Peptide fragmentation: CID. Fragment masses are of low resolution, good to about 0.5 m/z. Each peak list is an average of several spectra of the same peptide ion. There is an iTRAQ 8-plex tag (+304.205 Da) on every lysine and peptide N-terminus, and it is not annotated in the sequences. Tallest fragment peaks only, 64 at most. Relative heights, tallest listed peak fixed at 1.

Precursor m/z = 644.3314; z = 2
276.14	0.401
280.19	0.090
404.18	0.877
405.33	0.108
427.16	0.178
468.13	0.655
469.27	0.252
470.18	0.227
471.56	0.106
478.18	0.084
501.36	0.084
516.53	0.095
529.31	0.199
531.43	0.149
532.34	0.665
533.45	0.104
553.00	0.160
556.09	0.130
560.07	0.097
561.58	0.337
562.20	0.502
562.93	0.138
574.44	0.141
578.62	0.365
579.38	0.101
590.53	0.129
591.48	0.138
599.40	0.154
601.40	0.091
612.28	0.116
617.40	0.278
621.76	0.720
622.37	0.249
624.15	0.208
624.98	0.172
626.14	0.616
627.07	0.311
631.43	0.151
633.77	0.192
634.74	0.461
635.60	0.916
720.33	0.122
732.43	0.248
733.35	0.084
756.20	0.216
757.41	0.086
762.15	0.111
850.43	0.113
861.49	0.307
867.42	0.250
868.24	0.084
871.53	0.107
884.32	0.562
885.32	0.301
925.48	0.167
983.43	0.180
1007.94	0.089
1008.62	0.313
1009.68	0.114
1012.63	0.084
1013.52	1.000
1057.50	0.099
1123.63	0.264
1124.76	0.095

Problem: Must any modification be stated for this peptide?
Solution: Affirmative: oxidation on M6.

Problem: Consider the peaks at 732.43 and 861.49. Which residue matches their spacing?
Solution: Taking the difference yields 129.06, in agreement with glutamate (E), residue mass 129.04.

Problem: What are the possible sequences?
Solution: VQLSEM(ox)NF - highly likely, 95%

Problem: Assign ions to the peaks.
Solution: 280.19 y(2), 427.16 y(3), 556.09 y(4), 756.20 y(6), 884.32 y(7), 404.18 b(1), 532.34 b(2), 732.43 b(4), 861.49 b(5), 1008.62 b(6), 617.40 a(3), 635.60 precursor-H2O 2+, 405.33 b(1) iso1, 533.45 b(2) iso1, 733.35 b(4) iso1, 885.32 y(7) iso1, 1009.68 b(6) iso1

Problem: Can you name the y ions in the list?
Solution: y2, y3, y4, y6 and y7.

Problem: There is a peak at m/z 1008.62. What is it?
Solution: The ion b(6) gives the peak at m/z 1008.62; it corresponds to the first 6 residues (VQLSEM), charge 1+.

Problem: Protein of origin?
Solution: Cytochrome f (petA, P56771), residues 313 to 320.

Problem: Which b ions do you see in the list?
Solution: b1, b2, b4, b5 and b6.